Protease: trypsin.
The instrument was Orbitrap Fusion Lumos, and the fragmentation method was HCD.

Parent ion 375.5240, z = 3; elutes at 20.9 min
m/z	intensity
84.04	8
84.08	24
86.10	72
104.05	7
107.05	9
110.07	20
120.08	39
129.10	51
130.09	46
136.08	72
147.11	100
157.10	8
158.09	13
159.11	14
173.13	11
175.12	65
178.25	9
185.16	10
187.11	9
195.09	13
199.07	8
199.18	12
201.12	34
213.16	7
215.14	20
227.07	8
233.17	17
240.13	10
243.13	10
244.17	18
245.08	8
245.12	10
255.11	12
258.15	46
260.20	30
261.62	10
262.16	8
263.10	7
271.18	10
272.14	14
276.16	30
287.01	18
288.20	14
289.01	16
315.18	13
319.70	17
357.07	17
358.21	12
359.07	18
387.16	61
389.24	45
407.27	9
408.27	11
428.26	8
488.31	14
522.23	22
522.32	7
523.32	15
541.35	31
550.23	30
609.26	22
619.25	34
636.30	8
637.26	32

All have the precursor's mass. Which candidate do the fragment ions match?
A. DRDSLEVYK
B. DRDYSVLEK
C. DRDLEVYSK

Answer: B (DRDYSVLEK).

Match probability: 0.99
Explained peaks: 147.11 y1 | 276.16 y2 | 389.24 y3 | 488.31 y4 | 272.14 b2 | 387.16 b3 | 550.23 b4 | 637.26 b5 | 129.10 y1-H2O | 130.09 y1-NH3 | 258.15 y2-H2O | 255.11 b2-NH3 | 619.25 b5-H2O | 522.23 a4 | 609.26 a5 | 159.11 int SV-CO | 185.16 int VL-CO | 187.11 int SV | 213.16 int VL | 215.14 int LE-CO | 243.13 int LE | 84.04 imm(E-H2O) | 84.08 imm(K-NH3) | 86.10 imm(L/I) | 136.08 imm(Y)